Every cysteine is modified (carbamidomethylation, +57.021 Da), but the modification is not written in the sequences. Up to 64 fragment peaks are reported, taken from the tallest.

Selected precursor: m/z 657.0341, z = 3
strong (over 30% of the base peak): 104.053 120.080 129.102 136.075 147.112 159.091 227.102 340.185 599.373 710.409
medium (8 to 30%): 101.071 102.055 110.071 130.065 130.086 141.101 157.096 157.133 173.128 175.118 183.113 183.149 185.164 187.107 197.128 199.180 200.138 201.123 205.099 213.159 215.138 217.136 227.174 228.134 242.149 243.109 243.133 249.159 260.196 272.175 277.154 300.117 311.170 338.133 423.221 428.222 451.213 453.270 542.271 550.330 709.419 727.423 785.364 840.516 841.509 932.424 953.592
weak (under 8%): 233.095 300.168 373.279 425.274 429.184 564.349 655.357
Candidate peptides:
1) LWQNLETMLIQPEIIK (0.99)
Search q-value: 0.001
Observed mass: 1968.080 Da
Residues the ladder does not order: L1-W2, E6-M8, P12-E13
Fragment annotation: 147.112 (y1); 260.196 (y2); 373.279 (y3); 599.373 (y5); 727.423 (y6); 840.516 (y7); 953.592 (y8); 300.168 (b2); 428.222 (b3); 542.271 (b4); 655.357 (b5); 129.102 (y1-H2O); 130.086 (y1-NH3); 709.419 (y6-H2O); 710.409 (y6-NH3); 272.175 (a2); 340.185 (PEI internal); 429.184 (WQN internal); 453.270 (PEII internal); 101.071 (imm(Q)); 102.055 (imm(E)); 104.053 (imm(M)); 159.091 (imm(W))

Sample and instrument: Digestion protease: trypsin. The instrument was Q Exactive, and the fragmentation method was HCD.